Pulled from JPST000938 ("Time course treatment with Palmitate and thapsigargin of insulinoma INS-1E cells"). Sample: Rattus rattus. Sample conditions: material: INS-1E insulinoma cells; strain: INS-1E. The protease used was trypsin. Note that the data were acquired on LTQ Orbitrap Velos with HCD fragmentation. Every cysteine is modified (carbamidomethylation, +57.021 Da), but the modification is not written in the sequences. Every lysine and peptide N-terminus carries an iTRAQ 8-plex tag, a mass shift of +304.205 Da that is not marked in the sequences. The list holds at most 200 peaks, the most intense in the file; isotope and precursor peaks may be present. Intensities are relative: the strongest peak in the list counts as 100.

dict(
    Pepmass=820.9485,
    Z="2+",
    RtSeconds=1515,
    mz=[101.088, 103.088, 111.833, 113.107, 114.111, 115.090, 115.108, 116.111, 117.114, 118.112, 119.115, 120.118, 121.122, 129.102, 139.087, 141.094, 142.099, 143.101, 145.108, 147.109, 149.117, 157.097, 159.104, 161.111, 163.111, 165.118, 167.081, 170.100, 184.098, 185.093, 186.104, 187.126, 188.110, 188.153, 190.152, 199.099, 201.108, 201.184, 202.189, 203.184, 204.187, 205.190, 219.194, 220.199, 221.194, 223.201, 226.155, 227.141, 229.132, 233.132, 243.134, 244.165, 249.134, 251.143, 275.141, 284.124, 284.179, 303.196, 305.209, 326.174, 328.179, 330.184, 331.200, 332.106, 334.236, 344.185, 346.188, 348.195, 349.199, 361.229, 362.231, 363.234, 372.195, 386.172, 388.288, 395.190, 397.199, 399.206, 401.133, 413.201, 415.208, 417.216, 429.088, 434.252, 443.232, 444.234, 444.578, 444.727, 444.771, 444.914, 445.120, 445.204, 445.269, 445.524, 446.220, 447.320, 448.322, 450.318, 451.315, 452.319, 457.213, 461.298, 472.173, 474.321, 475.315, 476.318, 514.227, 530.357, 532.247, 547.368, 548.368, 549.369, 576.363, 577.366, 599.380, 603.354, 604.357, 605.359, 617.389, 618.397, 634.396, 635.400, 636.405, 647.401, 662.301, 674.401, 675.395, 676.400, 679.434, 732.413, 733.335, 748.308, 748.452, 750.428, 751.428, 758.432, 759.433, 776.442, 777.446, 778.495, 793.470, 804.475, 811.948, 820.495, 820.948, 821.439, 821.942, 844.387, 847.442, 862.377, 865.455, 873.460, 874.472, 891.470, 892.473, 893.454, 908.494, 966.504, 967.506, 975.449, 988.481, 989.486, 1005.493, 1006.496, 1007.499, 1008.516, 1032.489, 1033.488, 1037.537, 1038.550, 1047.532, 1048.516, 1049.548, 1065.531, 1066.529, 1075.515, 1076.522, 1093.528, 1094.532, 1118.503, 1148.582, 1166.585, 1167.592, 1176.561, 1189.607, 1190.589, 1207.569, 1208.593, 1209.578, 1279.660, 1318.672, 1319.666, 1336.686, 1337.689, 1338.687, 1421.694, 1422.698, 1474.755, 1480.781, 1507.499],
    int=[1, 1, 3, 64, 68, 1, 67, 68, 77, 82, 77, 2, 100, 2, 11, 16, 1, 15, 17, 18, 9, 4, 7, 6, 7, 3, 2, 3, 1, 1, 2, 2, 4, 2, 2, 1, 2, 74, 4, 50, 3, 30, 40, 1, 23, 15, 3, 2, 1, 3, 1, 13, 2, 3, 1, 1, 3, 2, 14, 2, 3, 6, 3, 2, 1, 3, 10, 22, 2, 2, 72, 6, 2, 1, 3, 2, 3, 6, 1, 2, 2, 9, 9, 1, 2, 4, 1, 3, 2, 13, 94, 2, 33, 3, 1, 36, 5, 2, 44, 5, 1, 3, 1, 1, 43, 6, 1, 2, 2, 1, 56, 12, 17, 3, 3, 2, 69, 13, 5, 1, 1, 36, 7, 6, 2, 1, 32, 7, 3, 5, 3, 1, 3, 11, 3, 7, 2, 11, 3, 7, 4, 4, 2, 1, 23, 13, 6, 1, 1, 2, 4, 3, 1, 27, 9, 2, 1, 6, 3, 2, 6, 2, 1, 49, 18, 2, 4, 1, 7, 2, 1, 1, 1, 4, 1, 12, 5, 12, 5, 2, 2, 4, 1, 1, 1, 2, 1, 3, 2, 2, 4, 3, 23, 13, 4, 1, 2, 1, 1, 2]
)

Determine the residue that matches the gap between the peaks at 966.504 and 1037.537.
The spacing of 71.033 matches alanine (A), whose residue mass is 71.037.

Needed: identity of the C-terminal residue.
K (lysine).

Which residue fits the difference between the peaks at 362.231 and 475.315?
A difference of 113.084 is observed; it matches leucine or isoleucine (L/I), residue mass 113.084.

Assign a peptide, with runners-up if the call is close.
GLEATDDSPK
Certainty: 0.99

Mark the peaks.
113.107 [reporter], 114.111 [reporter], 115.108 [reporter], 116.111 [reporter], 117.114 [reporter], 118.112 [reporter], 119.115 [reporter], 120.118 [reporter], 121.122 [reporter], 157.097 [internal SP-28], 167.081 [internal SP-18], 185.093 [internal SP], 243.134 [internal LE], 305.209 [cleaved tag], 332.106 [internal TDD], 334.236 [a_1], 362.231 [b_1], 363.234 [b_1 iso1], 447.320 [a_2], 448.322 [a_2 iso1], 451.315 [y_1], 452.319 [y_1 iso1], 475.315 [b_2], 476.318 [b_2 iso1], 530.357 [y_2-18], 548.368 [y_2], 549.369 [y_2 iso1], 576.363 [a_3], 577.366 [a_3 iso1], 604.357 [b_3], 605.359 [b_3 iso1], 617.389 [y_3-18], 618.397 [y_3-18 iso1], 635.400 [y_3], 636.405 [y_3 iso1], 647.401 [a_4], 675.395 [b_4], 676.400 [b_4 iso1], 732.413 [y_4-18], 748.452 [a_5], 750.428 [y_4], 751.428 [y_4 iso1], 758.432 [b_5-18], 759.433 [b_5-18 iso1], 776.442 [b_5], 777.446 [b_5 iso1], 811.948 [parent-18(2+)], 820.948 [parent(2+)], 821.439 [parent(2+) iso1], 821.942 [parent(2+) iso2], 847.442 [y_5-18], 865.455 [y_5], 873.460 [b_6-18], 874.472 [b_6-18 iso1], 891.470 [b_6], 892.473 [b_6 iso1], 966.504 [y_6], 967.506 [y_6 iso1], 988.481 [b_7-18], 989.486 [b_7-18 iso1], 1006.496 [b_7], 1007.499 [b_7 iso1], 1008.516 [b_7 iso2], 1037.537 [y_7], 1038.550 [y_7 iso1], 1065.531 [a_8], 1066.529 [a_8 iso1], 1075.515 [b_8-18], 1076.522 [b_8-18 iso1], 1093.528 [b_8], 1094.532 [b_8 iso1], 1166.585 [y_8], 1167.592 [y_8 iso1], 1190.589 [b_9], 1279.660 [y_9]

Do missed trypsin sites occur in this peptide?
No site was missed.

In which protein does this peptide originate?
Alanine--tRNA ligase, cytoplasmic (Aars1, P50475, Rattus norvegicus), residues 477 to 486.